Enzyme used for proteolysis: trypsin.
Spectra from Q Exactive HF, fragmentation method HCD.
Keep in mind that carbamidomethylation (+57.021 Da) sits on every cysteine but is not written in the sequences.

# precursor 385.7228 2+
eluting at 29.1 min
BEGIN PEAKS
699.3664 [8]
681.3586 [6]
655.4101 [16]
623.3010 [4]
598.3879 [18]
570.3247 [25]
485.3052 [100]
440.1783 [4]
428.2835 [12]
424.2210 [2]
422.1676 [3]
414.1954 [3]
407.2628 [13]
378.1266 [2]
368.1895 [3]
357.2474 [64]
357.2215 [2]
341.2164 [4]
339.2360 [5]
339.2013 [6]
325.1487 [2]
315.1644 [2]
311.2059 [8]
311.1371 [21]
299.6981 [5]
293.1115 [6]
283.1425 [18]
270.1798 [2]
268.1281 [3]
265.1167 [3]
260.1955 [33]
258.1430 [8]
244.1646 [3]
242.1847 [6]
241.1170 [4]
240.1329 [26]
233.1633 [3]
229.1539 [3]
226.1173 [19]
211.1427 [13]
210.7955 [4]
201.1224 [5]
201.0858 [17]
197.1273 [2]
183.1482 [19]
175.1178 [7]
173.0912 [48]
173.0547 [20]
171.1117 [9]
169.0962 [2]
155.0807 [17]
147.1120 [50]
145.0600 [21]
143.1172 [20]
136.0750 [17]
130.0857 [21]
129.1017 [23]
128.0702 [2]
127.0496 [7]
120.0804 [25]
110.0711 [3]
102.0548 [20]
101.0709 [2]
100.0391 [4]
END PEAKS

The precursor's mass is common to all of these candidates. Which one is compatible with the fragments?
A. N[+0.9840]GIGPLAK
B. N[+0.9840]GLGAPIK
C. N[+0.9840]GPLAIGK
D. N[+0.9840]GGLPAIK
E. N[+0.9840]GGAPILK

Best fit: B

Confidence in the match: 0.99
Fragment matches: 485.3052 [y5+], 357.2474 [y3+], 147.1120 [y1+], 260.1955 [y2+], 129.1017 [y1-H2O+], 130.0857 [y1-NH3+], 145.0600 [a2+], 173.0547 [b2+], 143.1172 [int. GL-CO], 226.1173 [int. GAP], 183.1482 [int. PI-CO], 598.3879 [y6+], 655.4101 [y7+], 211.1427 [int. PI], 428.2835 [y4+], 171.1117 [int. GL], 258.1430 [a3+], 339.2013 [int. LGAP], 242.1847 [y2-H2O+], 299.6981 [y6++], 339.2360 [y3-H2O+], 414.1954 [b5+], 268.1281 [b3-H2O+], 169.0962 [int. AP], 325.1487 [b4-H2O+]